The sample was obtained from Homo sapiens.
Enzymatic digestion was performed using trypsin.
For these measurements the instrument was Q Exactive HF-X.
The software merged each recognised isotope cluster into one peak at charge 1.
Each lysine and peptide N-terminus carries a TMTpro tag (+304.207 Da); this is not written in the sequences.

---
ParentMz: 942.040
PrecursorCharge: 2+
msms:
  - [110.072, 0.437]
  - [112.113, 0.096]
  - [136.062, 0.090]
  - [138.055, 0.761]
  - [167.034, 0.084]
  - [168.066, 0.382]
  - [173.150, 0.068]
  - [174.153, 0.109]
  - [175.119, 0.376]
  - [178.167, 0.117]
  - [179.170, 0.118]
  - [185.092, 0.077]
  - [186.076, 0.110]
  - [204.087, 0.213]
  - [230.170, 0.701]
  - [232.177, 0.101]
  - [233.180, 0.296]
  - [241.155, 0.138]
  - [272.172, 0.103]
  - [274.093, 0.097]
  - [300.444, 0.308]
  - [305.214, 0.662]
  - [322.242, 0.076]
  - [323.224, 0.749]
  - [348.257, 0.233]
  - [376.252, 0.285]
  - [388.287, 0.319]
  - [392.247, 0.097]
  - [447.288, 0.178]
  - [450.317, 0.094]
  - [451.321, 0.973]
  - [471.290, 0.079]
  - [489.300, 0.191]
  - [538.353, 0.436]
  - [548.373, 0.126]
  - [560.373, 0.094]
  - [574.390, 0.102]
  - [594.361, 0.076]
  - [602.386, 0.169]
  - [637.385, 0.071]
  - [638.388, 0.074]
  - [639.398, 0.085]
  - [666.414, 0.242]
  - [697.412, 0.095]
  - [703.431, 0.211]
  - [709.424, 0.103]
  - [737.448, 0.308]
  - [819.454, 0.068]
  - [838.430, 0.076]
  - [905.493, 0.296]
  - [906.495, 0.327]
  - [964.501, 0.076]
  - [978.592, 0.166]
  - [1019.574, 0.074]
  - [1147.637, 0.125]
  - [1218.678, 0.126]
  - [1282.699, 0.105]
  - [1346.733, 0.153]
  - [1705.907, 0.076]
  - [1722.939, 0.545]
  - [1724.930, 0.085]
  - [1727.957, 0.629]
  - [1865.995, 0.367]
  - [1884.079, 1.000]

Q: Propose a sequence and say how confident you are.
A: AALSEEELERK
How sure: 99%

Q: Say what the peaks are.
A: 305.214 = intact tag, 348.257 = a1, 376.252 = b1, 447.288 = b2, 451.321 = y1, 560.373 = b3, 905.493 = b6, 906.495 = b6 isotope, 978.592 = y5, 1218.678 = y7-H2O

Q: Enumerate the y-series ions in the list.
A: y1 and y5.

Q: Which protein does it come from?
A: Eukaryotic translation initiation factor 4 gamma 3 (EIF4G3, O43432), residues 1215 to 1225.

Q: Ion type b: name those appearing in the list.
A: b1, b2, b3 and b6.